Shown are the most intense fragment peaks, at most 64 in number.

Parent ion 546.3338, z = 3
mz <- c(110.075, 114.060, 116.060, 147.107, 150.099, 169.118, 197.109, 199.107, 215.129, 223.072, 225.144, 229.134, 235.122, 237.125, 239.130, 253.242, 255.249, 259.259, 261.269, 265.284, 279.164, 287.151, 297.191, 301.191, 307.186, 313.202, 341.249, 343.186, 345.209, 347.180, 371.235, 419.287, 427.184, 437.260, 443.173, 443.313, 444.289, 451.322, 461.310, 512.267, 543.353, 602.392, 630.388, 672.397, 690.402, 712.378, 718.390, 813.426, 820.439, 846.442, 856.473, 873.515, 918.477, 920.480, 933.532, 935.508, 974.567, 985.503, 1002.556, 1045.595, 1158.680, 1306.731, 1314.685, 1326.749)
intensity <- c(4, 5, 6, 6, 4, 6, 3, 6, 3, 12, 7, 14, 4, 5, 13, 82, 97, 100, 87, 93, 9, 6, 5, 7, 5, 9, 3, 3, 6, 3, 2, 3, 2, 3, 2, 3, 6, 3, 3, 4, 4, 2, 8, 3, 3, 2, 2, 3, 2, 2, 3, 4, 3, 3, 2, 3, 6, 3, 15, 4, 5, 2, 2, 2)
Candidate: [TMTpro]-RVSPEEAIK[TMTpro]
Confidence: fairly high, 90%
Alternative assignments: none found
PTMs: a TMTpro tag on the N-terminus and a TMTpro tag on K9
Molecular formula: C60[13C]14H127N15[15N]4O21
Monoisotopic mass: 1635.9805 Da
Precursor error: -0.6 ppm
Share of listed intensity explained: 7%
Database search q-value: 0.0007
Species: Cricetulus griseus
Fragment matches: 437.26 (b5++) | 451.32 (y1) | 461.31 (b1) | 543.35 (b2-NH3) | 630.39 (b3-NH3) | 873.52 (b5) | 974.57 (a6) | 1002.56 (b6) | 1158.68 (y8-H2O)

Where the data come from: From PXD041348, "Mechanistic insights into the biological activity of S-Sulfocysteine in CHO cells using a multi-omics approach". The sample was obtained from Cricetulus griseus. Conditions of this sample: run type: fraction series; strain: CHO-K1 GS; material: cells; extract: tryptic peptides, high pH reversed-phase fraction; fraction: fraction 2. The sample was digested using trypsin. Which instrument? timsTOF Pro.